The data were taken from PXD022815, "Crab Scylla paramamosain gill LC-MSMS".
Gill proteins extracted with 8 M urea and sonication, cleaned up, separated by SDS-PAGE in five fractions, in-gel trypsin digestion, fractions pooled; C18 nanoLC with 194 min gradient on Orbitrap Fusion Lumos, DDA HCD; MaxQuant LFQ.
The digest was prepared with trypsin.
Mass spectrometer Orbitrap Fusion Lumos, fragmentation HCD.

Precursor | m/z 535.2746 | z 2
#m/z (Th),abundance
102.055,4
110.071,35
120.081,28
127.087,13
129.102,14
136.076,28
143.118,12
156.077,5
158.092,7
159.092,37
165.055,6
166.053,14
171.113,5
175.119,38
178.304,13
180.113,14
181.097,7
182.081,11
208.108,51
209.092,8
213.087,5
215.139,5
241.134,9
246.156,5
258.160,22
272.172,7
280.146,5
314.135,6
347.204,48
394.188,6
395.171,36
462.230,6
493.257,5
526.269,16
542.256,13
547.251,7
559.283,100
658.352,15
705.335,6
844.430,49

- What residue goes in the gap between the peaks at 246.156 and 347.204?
  Observed 101.048, residue mass 101.048, matched to threonine (T).

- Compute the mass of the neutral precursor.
  A neutral mass of 1068.535 Da follows from (m/z − 1.00728) × 2.

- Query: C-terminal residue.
  R, arginine.

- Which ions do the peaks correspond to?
  y(1) +R (175.12) | y(2) +A (246.16) | y(3) +T (347.20) | y(4) +D (462.23) | y(5) +P (559.28) | y(5)²⁺ (280.15) | y(6) +V (658.35) | y(7) +W (844.43) | y(1)-NH3 (158.09) | y(5)-NH3 (542.26) | b(2)-H2O (208.11) | b(2)-NH3 (209.09) | b(3)-H2O (394.19) | b(3)-NH3 (395.17) | b(4)-H2O (493.26) | b(6)-H2O (705.34) | precursor-H2O²⁺ (526.27) | internal-PD (213.09) | internal-PDT (314.14) | imm(W) (159.09)

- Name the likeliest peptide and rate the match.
    QPWVPDTAR: 99%

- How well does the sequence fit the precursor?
  Error -0.6 ppm vs. calculated m/z 535.2749.